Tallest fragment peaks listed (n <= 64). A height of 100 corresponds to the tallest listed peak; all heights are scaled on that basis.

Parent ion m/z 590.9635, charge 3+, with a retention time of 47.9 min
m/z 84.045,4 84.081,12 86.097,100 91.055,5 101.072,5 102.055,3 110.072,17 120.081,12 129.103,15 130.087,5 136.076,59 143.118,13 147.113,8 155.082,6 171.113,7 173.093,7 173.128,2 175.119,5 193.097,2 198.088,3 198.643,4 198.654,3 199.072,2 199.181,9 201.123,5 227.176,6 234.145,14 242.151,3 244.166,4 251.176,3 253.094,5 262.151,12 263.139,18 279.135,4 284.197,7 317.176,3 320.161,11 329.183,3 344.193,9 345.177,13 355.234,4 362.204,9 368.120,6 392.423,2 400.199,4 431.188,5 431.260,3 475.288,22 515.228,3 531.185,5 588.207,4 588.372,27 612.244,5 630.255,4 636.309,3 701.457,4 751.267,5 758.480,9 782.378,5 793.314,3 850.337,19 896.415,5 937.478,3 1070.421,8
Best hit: VYHDDYGYGIIIQSK [0.99]
Mods: none | Elemental formula: C82H119N19O25 | Monoisotopic mass: 1769.8625 Da | Bond coverage: 13 of 14 | Precursor neutral mass: 1769.869 Da | Order not shown by the fragments: V1-Y2
Fragment annotation: 86.097: Imm-L/I, 136.076: Imm-Y, 588.372: y5, 475.288: y4, 850.337: b7, 263.139: b2, 110.072: Imm-H, 129.103: y1-H2O, 234.145: y2, 143.118: internal GI-CO, 345.177: y3-NH3, 84.081: Imm-K-NH3, 199.181: internal II-CO, 758.480: y7, 362.204: y3, 344.193: y3-H2O, 147.113: y1, 1070.421: b9, 284.197: internal GII, 171.113: internal GI, 173.093: y3-NH3^2, 368.120: internal HDD, 227.176: internal II, 531.185: internal YHDD, 130.087: y1-NH3, 612.244: b5-H2O, 253.094: internal HD, 101.072: Imm-Q, 84.045: Imm-Q-NH3, 400.199: b3, 630.255: b5, 701.457: y6, 355.234: internal IIQ, 242.151: internal IQ, 329.183: internal IQS, 515.228: b4, 793.314: b6

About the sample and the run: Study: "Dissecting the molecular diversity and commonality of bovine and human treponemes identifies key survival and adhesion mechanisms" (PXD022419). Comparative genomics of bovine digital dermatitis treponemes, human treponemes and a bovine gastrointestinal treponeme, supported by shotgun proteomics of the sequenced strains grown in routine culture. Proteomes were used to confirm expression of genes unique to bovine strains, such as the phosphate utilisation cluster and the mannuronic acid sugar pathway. Sample conditions: organism: Treponema phagedenis; material: cell pellet. Digestion: trypsin. Spectrometer: Q Exactive.